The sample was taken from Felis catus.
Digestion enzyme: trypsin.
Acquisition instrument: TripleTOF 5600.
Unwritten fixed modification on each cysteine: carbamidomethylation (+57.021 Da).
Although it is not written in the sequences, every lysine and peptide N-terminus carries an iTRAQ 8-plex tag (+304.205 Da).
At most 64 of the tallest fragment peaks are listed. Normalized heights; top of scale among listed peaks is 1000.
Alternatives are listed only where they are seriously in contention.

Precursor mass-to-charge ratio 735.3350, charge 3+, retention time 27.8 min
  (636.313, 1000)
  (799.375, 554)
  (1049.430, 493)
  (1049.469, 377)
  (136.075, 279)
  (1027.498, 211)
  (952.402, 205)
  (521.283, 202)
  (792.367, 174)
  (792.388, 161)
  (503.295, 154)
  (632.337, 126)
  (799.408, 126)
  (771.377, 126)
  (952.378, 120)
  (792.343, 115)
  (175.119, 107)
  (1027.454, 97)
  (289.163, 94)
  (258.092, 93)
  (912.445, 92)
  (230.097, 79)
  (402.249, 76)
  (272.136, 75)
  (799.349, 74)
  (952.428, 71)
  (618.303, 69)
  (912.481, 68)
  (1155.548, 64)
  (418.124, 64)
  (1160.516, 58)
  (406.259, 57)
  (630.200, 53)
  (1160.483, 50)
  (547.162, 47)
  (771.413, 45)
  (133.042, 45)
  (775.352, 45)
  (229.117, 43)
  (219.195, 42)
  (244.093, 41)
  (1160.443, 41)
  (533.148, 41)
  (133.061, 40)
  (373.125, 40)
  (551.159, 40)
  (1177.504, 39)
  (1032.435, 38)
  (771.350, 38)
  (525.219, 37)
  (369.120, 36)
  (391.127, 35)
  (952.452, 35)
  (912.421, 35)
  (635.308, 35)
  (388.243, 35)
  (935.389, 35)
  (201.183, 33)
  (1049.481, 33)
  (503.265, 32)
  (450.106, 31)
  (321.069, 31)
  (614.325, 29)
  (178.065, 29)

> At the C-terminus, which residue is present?
Arginine, symbol R.

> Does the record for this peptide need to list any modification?
Negative.

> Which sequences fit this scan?
TDDYLDQPCCETINR (99%)

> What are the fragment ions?
636.313 b3, 799.375 b4, 1049.469 y8, 136.075 imm(Y), 1027.498 b6, 952.402 y7, 521.283 b2, 792.367 y6, 503.295 y4, 632.337 y5, 175.119 y1, 289.163 y2, 258.092 internal-PC, 912.445 b5, 230.097 internal-PC-CO, 402.249 y3, 272.136 y2-NH3, 618.303 b3-H2O, 1155.548 b7, 418.124 internal-PCC, 406.259 b1, 1160.483 y9-NH3, 547.162 internal-PCCE, 133.042 imm(C(cam)), 775.352 y6-NH3, 229.117 internal-LD, 244.093 internal-DQ, 551.159 internal-CCET, 1177.504 y9, 1032.435 y8-NH3, 525.219 y8++, 391.127 internal-CET, 935.389 y7-NH3, 321.069 internal-CC, 614.325 y5-H2O

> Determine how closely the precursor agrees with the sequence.
Calc. m/z 735.3349, error +0.2 ppm.